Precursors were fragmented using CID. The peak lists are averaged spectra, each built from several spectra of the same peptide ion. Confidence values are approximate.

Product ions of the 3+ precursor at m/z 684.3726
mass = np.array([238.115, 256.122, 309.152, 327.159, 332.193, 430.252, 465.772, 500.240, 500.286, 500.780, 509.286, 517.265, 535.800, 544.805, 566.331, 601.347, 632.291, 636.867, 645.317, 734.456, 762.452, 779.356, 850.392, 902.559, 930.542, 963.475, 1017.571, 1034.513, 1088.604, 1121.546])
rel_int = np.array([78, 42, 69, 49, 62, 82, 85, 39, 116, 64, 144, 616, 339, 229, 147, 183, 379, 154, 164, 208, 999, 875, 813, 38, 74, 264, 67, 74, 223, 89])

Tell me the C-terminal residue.
Arginine (R).

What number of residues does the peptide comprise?
It has 21 residues.

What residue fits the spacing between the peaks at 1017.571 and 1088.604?
Delta = 71.033; match: alanine (A) (residue mass 71.037).

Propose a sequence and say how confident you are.
VGGRPVPVPASALAFDPTSGR
Conf.: 99%
Lower-ranked matches: none found

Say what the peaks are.
y5: 517.265
y6 +D: 632.291
y7 +F: 779.356
y8 +A: 850.392
y9 +L: 963.475
y10 +A: 1034.513
y11 +S: 1121.546
y13++ +PA: 645.317
b6: 566.331
b7++ +P: 332.193
b8 +V: 762.452
b9++ +P: 430.252
b10 +A: 930.542
b10++: 465.772
b11 +S: 1017.571
b11++: 509.286
b12 +A: 1088.604
b12++: 544.805
b13++ +L: 601.347
b14++ +A: 636.867
y5-NH3: 500.240
b11-H2O++: 500.286
b11-NH3++: 500.780
b12-H2O++: 535.800
a8: 734.456
internal-PAS-H2O: 238.115
internal-PAS: 256.122
internal-PASA: 327.159

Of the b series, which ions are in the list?
b6, b7, b8, b9, b10, b11, b12, b13 and b14.

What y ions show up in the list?
y5, y6, y7, y8, y9, y10, y11 and y13.